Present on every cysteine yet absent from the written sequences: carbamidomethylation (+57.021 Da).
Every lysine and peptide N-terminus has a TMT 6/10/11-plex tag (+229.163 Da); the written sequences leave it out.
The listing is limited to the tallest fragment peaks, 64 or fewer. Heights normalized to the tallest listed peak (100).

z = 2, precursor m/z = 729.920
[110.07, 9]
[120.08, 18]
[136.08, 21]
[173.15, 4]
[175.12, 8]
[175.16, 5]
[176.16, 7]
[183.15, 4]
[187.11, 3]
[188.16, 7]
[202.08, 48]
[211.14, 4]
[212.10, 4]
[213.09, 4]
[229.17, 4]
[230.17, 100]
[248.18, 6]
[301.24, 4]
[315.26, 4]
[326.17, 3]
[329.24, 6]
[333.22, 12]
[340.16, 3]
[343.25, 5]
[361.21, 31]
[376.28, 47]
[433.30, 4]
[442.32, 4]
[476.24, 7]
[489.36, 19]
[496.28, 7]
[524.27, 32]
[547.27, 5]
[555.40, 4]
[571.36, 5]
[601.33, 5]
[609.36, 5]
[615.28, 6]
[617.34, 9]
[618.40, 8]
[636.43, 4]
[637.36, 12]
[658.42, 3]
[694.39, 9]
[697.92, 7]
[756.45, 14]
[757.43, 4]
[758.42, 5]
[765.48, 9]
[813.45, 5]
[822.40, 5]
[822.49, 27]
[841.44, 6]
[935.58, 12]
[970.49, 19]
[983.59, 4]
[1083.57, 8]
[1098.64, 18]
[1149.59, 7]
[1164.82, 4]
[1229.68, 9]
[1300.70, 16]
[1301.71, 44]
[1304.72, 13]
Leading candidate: MYIGFELK
Match probability: 0.90
PTMs: only the fixed ones
Chemical formula: C64[13C]8H113N11[15N]2O16S
Share of listed intensity explained: 56%
Precursor neutral mass: 1457.825 Da
Peak annotations: y1 (376.28), y2 (489.36), y3 (618.40), y4 (765.48), y5 (822.49), y6 (935.58), y7 (1098.64), b1 (361.21), b2 (524.27), b3 (637.36), b4 (694.39), b5 (841.44), b6 (970.49), b7 (1083.57), a1 (333.22), a2 (496.28), a3 (609.36), a5 (813.45), imm(F) (120.08), imm(Y) (136.08), tag ion (230.17)

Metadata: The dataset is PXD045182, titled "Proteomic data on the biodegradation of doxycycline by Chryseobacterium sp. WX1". The sample comes from Chryseobacterium sp. P567. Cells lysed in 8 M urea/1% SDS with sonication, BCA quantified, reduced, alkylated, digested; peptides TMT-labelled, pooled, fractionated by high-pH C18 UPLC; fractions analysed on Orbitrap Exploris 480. Proteins were digested with trypsin. How were the spectra acquired? On Orbitrap Exploris 480, using HCD.